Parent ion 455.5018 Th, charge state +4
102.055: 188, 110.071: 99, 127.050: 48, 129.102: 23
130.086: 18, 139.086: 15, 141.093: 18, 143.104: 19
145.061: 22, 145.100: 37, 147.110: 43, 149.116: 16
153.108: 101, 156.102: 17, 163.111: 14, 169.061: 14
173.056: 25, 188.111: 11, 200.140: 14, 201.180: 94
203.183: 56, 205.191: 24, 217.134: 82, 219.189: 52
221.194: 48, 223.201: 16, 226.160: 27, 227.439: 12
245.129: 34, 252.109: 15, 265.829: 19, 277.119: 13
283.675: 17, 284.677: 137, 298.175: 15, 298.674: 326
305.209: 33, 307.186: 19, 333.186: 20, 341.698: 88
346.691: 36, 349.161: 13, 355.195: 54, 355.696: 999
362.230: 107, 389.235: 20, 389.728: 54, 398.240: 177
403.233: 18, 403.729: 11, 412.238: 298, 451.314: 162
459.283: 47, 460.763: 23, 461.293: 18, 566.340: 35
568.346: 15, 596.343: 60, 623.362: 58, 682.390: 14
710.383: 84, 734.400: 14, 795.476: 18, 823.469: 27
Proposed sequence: [+304.2054]-GPHNIPFEGDK[+304.2054] (confidence 99%)
Calculated monoisotopic mass: 1817.9886 Da
Bonds covered: 9 of 10
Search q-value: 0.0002
Observed mass: 1817.978 Da
Order taken from the database: F7-E8
Peak identities: 102.055 is imm E | 110.071 is imm H | 145.061 is internal GD-CO | 173.056 is internal GD | 217.134 is internal PF-CO | 226.160 is y1²⁺ | 245.129 is internal PF | 252.109 is internal HN | 283.675 is y2²⁺ | 298.674 is b3²⁺ | 305.209 is tag ion | 346.691 is b4-H2O²⁺ | 349.161 is internal PHN | 355.696 is b4²⁺ | 362.230 is b1 | 403.233 is b5-H2O²⁺ | 403.729 is b5-NH3²⁺ | 412.238 is b5²⁺ | 451.314 is y1 | 459.283 is b2 | 460.763 is b6²⁺ | 566.340 is y2 | 568.346 is a3 | 596.343 is b3 | 623.362 is y3 | 682.390 is a4 | 710.383 is b4 | 734.400 is y4-H2O | 795.476 is a5 | 823.469 is b5

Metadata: The sample derives from Capra hircus. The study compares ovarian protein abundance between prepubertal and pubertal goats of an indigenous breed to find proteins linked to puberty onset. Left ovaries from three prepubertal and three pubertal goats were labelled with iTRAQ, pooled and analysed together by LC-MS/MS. Sample conditions: strain: Anhui white goat; material: ovary; itraq mix: prepubertal and pubertal ovaries. Proteins were proteolysed with trypsin. Spectra were acquired on Q Exactive HF.